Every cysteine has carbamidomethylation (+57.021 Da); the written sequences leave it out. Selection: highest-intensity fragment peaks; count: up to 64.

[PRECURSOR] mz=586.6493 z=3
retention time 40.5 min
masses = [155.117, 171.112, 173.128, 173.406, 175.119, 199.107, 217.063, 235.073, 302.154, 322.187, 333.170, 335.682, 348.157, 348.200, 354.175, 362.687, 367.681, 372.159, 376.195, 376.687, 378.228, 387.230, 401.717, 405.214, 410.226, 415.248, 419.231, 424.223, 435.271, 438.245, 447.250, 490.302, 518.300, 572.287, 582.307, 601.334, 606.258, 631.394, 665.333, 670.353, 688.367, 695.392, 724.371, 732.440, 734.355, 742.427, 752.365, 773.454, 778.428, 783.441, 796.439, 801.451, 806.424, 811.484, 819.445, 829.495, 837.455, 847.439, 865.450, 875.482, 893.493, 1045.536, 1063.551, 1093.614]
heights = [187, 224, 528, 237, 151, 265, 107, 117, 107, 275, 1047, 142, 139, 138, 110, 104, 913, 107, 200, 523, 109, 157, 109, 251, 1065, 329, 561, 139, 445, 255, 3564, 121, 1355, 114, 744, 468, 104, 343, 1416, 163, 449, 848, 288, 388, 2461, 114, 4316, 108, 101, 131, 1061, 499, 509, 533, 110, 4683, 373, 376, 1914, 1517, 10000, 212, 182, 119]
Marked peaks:
internal PT-CO 171.11
y1 175.12
internal PT 199.11
internal M(+15.99)S-H2O 217.06
internal M(+15.99)S 235.07
y2 322.19
b5(2+) 333.17
internal IM(+15.99)S 348.16
y5(2+) 348.20
b6-H2O(2+) 367.68
b6(2+) 376.69
b3 405.21
y7-CH4SO(2+) 415.25
b7-H2O(2+) 424.22
y3 435.27
y7-H2O(2+) 438.25
y7(2+) 447.25
a4 490.30
b4 518.30
y4 582.31
b5-CH4SO 601.33
y5-CH4SO 631.39
b5 665.33
b6-CH4SO 688.37
y5 695.39
a6 724.37
y6-CH4SO 732.44
b6-H2O 734.36
b6 752.37
y6-H2O 778.43
y6 796.44
b7-CH4SO 801.45
y13-H2O(2+) 806.42
y7-CH4SO 829.50
a7 837.46
b7-H2O 847.44
b7 865.45
y7-H2O 875.48
y7 893.49
b9-H2O 1045.54
b9 1063.55
y9 1093.61
Best candidate: KFEIM(+15.99)SIPTLM(+15.99)LFR
Estimated confidence: 0.99
Chemical formula: C81H132N18O21S2
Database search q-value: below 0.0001
Protein: Thioredoxin (trxA2, A0A0D8FT52)
Residues: 70-83
Observed mass: 1756.926 Da
Stretches of unproven order: K1-E3

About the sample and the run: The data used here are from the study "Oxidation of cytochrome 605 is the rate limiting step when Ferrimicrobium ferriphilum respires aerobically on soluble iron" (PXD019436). The sample comes from Ferrimicrobium acidiphilum DSM 19497. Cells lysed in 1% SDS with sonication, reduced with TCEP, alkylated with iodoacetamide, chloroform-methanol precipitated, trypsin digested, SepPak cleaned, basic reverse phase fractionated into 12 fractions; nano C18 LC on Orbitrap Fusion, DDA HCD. Conditions of this sample: strain: DSM 19497; material: cells. Proteolysis was carried out with trypsin. Setup: Orbitrap Fusion, HCD.